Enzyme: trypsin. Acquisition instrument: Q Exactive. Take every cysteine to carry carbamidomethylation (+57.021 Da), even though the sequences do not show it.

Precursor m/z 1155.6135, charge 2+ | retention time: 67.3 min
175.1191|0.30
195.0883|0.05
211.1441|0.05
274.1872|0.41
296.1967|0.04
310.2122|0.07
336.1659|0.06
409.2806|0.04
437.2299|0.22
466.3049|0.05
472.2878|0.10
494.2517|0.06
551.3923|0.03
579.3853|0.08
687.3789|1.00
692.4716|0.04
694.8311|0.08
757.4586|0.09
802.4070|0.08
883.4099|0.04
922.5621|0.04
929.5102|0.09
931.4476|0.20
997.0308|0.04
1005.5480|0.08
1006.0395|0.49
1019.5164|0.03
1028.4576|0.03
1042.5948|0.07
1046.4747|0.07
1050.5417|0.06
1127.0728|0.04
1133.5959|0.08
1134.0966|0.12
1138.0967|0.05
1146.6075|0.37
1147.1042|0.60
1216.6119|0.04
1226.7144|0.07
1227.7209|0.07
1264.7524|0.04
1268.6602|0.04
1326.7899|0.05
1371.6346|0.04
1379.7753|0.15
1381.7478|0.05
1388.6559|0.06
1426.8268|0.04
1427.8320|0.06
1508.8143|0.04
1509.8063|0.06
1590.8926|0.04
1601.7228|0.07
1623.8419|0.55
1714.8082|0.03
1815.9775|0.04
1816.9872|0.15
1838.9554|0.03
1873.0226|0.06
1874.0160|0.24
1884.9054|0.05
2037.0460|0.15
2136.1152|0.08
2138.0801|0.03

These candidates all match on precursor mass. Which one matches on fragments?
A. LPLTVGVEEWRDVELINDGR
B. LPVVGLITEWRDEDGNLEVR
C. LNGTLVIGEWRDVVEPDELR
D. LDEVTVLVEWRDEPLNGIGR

B, which is LPVVGLITEWRDEDGNLEVR. Matched b and y ion counts: 6 for A, 22 for B, 2 for C and 2 for D.

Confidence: very high
Labelled peaks: 175.1191 y1, 211.1441 b2, 274.1872 y2, 296.1967 int. PVV, 310.2122 b3, 409.2806 b4, 466.3049 b5, 551.3923 a6, 579.3853 b6, 687.3789 y6, 692.4716 b7, 694.8311 y11^2, 802.4070 y7, 922.5621 b9, 931.4476 y8, 1028.4576 y9-H2O, 1046.4747 y9, 1050.5417 y18^2, 1146.6075 precursor-H2O^2, 1147.1042 precursor-NH3^2, 1264.7524 b11, 1371.6346 y11-NH3, 1379.7753 b12, 1388.6559 y11, 1508.8143 b13, 1509.8063 b13 M+1, 1601.7228 y13-NH3, 1623.8419 b14, 1714.8082 y14-NH3, 1884.9054 y16-NH3, 2037.0460 b18, 2136.1152 b19